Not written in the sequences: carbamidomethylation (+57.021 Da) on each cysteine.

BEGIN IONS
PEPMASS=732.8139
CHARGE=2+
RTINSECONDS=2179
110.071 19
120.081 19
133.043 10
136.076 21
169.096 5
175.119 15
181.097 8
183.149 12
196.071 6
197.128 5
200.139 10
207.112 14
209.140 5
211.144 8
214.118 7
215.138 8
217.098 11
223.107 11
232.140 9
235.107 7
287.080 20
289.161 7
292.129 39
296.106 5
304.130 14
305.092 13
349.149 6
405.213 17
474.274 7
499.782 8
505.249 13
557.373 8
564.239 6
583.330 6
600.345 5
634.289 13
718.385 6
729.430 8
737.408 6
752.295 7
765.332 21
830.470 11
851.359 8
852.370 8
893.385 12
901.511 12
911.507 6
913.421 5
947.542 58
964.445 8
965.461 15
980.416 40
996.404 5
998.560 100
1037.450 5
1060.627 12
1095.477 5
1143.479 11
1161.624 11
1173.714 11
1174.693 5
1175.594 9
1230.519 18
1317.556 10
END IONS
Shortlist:
1) FSSYSQMESWGR - 0.99
Elemental formula: C64H89N17O21S
Cleavages seen: 10 of 11
From protein: Plakophilin-1 (PKP1, Q28161)
Protein positions: 118-129
Taxon: Bos taurus
Observed mass: 1463.613 Da
Ions assigned:
175.119,y1
232.140,y2
505.249,y4
634.289,y5
765.332,y6
893.385,y7
980.416,y8
1143.479,y9
1230.519,y10
1317.556,y11
235.107,b2
217.098,b2-H2O
304.130,b3-H2O
207.112,a2
120.081,immonium F
136.076,immonium Y
Looks chimeric with: GSCYPATGDLLVGR, 2+, precursor 733.36. Ions: b3 305.092, y5 557.373, y8 830.470, y9 901.511, y10 998.560, y11 1161.624

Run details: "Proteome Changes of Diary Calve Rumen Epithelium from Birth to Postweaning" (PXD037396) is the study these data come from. Material from Bos taurus was analysed. Recorded for this sample: strain: Holstein; material: rumen epithelium. Proteins were digested with trypsin. The peptide ions were fragmented by HCD; the mass spectrometer was Q Exactive HF.